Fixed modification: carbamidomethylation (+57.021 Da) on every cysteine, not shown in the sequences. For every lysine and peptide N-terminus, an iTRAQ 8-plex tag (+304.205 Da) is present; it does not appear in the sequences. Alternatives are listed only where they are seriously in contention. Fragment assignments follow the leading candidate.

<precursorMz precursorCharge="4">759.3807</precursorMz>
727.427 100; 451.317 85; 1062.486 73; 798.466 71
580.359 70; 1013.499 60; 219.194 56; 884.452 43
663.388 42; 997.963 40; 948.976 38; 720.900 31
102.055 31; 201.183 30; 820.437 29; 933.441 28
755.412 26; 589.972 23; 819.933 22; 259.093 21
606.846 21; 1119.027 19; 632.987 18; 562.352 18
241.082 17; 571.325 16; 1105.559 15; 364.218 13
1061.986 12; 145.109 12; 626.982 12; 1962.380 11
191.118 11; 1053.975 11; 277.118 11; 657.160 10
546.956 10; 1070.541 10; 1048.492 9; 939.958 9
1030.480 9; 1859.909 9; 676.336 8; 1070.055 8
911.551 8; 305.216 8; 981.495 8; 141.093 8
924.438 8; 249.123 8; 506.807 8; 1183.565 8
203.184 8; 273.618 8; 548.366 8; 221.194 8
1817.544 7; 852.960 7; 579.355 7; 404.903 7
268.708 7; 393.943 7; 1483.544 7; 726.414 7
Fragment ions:
102.06 imm. E
241.08 internal-EE-H2O
249.12 internal-FE-CO
259.09 internal-EE
277.12 internal-FE
305.22 intact tag
364.22 y3 2+
451.32 y1
506.81 b4 2+
562.35 y2-H2O
571.33 b5 2+
580.36 y2
606.85 b6 2+
663.39 b7 2+
720.90 b8 2+
727.43 y3
755.41 b9-H3PO4 2+
798.47 y4
819.93 b10-H3PO4 2+
820.44 b10-H3PO4 2+ iso1
884.45 b11-H3PO4 2+
911.55 y5
924.44 b11-H2O 2+
933.44 b11 2+
948.98 b12-H3PO4 2+
997.96 b12 2+
1013.50 b13-H3PO4 2+
1053.98 b13-NH3 2+
1062.49 b13 2+
1105.56 b15-H3PO4 2+
1119.03 b14 2+
Matches:
1. M(ox)KAGEALDS(ph)EEEELAFEK (99%)
Modified residues: oxidation on M1 and phosphorylation on S9
Error: -2.8 ppm
Cleavages seen: 12 of 17
Observed mass: 3033.494 Da
Order not shown by the fragments: M1-G4, S9-E11

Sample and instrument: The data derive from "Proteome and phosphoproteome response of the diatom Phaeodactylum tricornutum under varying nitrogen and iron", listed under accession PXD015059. Sample organism: Phaeodactylum tricornutum. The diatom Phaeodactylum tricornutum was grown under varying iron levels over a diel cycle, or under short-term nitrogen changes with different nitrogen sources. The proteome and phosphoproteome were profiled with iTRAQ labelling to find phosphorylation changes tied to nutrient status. Experimental condition: material: cells; fraction: fraction 2. Mass spectrometer used: LTQ Orbitrap Velos.